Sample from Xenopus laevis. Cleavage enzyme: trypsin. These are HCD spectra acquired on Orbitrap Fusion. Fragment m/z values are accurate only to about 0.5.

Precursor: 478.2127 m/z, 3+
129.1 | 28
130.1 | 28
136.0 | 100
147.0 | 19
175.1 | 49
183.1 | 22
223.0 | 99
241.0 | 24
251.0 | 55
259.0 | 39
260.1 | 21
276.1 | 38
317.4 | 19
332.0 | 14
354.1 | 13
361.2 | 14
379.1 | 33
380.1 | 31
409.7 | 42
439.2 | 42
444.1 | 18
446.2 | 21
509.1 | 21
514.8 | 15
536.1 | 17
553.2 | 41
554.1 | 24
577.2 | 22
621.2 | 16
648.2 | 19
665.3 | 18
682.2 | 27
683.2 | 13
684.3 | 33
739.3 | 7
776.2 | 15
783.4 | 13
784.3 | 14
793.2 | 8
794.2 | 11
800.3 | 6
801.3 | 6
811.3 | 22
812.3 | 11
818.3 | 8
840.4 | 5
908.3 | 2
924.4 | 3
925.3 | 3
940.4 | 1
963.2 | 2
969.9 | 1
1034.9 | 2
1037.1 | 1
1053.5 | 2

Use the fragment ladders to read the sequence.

The precursor appears at m/z 478.2127 with charge 3+; its neutral mass is 1431.616 Da.

The y series goes from the C-terminus, and its starting value is water plus a proton (19.018):
y1 175.1: +156.1 = R
y2 276.1: +101.0 = T
y3 439.2: +163.1 = Y
y4 553.2: +114.0 = N
y5 682.2: +129.0 = E
y6 811.3: +129.1 = E
y7 924.4: +113.1 = L/I
y8 1053.5: +129.1 = E
The last y ion falls 379.1 short of MH+, which corresponds to a gap (residues unknown)

The b-ion series, read from the N-terminus, with a start of 1.007 (one proton):
b2 251.0: +250.0 = a gap consistent with C + F, or C + M(+15.99), or H + L/I, or S + Y
b4 509.1: +258.1 = possibly E + E

Between the cleavages of b 251.0 and y 1053.5, by the precursor mass: 129.1 = E

These singly charged ions give only part of the sequence: <gap 250.0>EELEENYTR. L is written for L/I.

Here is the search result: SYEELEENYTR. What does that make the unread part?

250.0 Da is SY, whose residues add up to 250.095.
The whole peptide comes to 1431.615 Da, against 1431.616 measured.

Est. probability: 99%
Peaks accounted for: 136.0: imm. Y, 175.1: y1, 223.0: a2, 251.0: b2, 276.1: y2, 439.2: y3, 509.1: b4, 536.1: y4-NH3, 553.2: y4, 682.2: y5, 683.2: y5 isotope, 793.2: y6-H2O, 811.3: y6, 812.3: y6 isotope, 924.4: y7, 1053.5: y8